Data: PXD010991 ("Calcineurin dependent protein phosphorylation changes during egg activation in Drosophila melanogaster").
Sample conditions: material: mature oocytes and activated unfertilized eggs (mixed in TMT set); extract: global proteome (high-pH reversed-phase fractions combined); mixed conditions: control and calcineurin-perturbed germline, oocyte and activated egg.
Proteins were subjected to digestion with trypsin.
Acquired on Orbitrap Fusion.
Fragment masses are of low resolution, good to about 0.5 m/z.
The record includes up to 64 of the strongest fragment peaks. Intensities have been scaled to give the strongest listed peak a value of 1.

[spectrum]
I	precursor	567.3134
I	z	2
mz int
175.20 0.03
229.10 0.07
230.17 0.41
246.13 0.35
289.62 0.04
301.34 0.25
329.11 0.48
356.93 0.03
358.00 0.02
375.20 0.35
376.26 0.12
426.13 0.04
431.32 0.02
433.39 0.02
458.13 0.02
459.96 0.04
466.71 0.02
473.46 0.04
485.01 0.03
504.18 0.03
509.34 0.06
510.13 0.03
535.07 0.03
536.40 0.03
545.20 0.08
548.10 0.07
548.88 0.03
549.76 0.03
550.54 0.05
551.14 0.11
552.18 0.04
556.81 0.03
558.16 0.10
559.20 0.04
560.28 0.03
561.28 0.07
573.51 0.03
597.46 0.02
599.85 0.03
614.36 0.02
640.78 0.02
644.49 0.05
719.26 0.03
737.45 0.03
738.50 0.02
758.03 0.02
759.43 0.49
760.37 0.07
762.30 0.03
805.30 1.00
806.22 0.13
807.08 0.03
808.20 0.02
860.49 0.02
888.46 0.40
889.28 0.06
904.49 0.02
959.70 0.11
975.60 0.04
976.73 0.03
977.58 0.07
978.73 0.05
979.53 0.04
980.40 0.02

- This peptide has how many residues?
  Residues: 8.

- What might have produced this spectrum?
  (tmt)-VPFADEAR (99%)

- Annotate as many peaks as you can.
  175.20 = y1, 229.10 = y2-NH3, 246.13 = y2, 301.34 = a1, 329.11 = b1, 375.20 = y3, 376.26 = y3 M+1, 558.16 = parent-H2O++, 561.28 = y5, 644.49 = b4, 759.43 = b5, 760.37 = b5 M+1, 805.30 = y7, 806.22 = y7 M+1, 860.49 = a6, 888.46 = b6, 889.28 = b6 M+1

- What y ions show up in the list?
  y1, y2, y3, y5 and y7.